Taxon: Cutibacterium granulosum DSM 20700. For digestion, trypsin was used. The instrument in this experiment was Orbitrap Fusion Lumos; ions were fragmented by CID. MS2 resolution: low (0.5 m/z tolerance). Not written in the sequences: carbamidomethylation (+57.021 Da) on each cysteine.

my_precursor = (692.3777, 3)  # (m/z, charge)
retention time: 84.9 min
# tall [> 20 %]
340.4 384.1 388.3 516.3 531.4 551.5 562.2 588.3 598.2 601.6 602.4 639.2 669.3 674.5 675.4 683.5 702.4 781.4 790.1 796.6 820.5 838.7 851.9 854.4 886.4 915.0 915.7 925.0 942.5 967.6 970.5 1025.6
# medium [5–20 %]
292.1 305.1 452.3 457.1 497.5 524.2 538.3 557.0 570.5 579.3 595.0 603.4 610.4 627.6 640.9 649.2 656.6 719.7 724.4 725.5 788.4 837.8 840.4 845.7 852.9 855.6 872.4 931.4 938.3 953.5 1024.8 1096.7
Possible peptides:
- AVQDRPGLTIGIEDLLHLD (0.99)
Formula: C91H151N25O30; Error: +2.6 ppm; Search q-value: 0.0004; Source protein: 4-hydroxy-tetrahydrodipicolinate reductase (dapB, U1EUW9); Protein's organism: Cutibacterium granulosum; Stretches of unproven order: A1-G7, L8-T9, I10-G11, L18-D19
Ion assignments:
  384.1 y3
  602.4 b12-H2O++
  610.4 y5
  724.4 b7
  725.5 y6
  790.1 b15++
  854.4 y7
  915.0 b17++
  938.3 b9
  967.6 y8